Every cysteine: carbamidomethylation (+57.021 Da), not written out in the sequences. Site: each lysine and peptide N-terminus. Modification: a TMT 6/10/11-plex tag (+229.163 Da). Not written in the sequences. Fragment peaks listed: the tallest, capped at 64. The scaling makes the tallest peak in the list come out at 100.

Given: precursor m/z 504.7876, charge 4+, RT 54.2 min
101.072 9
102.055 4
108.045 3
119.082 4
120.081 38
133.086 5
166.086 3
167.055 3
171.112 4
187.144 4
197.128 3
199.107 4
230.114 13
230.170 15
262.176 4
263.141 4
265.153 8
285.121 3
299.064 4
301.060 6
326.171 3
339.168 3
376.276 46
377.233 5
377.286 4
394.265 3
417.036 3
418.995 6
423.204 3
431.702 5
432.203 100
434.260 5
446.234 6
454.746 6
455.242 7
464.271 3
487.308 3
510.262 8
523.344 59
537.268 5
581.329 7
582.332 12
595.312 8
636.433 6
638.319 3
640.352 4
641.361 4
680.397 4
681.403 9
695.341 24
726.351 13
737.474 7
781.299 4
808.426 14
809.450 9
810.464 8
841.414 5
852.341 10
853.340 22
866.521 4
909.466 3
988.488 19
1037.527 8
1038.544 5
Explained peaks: y1 (376.276) | y2 (523.344) | y2 2+ (262.176) | y3 (636.433) | y4 (737.474) | y5 (866.521) | b1 (377.233) | b2 (537.268) | b3 (638.319) | b4 (695.341) | b5 (808.426) | b6 (909.466) | b7 (1037.527) | y10-NH3 2+ (681.403) | imm. Q (101.072) | imm. E (102.055) | imm. F (120.081) | intact tag (230.170)
Peptide: FCTGLTQIETLFK (secure)
Modified residues: only the fixed ones; Precursor mass error: +2.3 ppm; Share of listed intensity explained: 42%; Bonds covered: 12 of 12

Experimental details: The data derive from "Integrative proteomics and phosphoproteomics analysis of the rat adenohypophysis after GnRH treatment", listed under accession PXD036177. The biological source of the sample is Rattus norvegicus. Protease for the digest: trypsin. The measurements used Q Exactive HF as the mass spectrometer and HCD for fragmentation.